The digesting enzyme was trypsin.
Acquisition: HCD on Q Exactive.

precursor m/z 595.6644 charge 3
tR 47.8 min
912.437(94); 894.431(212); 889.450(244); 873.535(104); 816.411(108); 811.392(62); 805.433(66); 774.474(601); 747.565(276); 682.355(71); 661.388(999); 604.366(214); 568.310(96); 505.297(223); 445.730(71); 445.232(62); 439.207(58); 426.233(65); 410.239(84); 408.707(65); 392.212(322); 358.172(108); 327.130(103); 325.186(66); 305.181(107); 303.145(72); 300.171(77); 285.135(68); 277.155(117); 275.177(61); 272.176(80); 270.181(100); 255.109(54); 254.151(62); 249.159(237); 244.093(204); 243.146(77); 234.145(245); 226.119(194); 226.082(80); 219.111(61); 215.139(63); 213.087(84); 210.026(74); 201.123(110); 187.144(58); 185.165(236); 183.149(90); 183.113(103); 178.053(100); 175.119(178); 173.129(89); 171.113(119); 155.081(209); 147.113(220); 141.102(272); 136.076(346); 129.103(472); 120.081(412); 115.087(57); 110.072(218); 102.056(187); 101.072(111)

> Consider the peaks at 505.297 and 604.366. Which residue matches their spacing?
It works out to 99.069, which fits valine (V) (residue mass 99.068).

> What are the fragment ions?
y1 = 147.113; y2 = 234.145; y3 = 305.181; y4 = 392.212; y5 = 505.297; y6 = 604.366; y7 = 661.388; y8 = 774.474; y9 = 873.535; b2 = 243.146; b3 = 358.172; b5 = 568.310; b6 = 682.355; b7 = 811.392; b8 = 912.437; y1-H2O = 129.103; b2-NH3 = 226.119; b4-H2O^2 = 219.111; b8-H2O = 894.431; int(VIG) = 270.181; int(PLN) = 325.186; Imm-E = 102.056

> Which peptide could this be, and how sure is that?
NKDPLNETVIGVLSASK
Certainty: 99%

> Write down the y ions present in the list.
y1, y2, y3, y4, y5, y6, y7, y8 and y9.

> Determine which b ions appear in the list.
b2, b3, b5, b6, b7 and b8.

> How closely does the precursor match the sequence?
From the calculated m/z, 595.6633, an error of +1.9 ppm follows.

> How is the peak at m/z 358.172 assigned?
The ion observed at m/z 358.172 is b3. It represents the first 3 residues (NKD), charge 1+.